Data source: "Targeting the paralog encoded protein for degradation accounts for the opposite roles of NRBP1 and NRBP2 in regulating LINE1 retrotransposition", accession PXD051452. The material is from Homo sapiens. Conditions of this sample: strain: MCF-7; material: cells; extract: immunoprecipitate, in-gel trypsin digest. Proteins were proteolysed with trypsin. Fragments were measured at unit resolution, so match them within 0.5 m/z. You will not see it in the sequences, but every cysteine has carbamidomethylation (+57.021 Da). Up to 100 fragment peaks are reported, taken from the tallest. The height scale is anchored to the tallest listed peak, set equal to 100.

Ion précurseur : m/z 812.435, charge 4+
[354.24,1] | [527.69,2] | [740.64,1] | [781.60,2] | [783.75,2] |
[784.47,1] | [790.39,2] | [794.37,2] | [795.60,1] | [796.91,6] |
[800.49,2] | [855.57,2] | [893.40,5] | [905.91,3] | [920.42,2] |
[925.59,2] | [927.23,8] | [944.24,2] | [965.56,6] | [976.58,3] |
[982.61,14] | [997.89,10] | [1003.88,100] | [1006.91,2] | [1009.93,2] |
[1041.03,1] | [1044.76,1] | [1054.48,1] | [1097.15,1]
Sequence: [Delta:H(2)C(2)]-VIDDTNITRLQLETEIEALKEELLFM[Oxidation]K
Conf.: 0.80
Could also be: another sequence or form 0.20
Observed mass: 3245.711 Da
Peak assignments: 855.57 -> y14^2, 893.40 -> y22^3, 925.59 -> y7, 927.23 -> y23^3, 965.56 -> y24^3, 976.58 -> y16^2, 997.89 -> y25-H2O^3 or y25-NH3^3, 1003.88 -> y25^3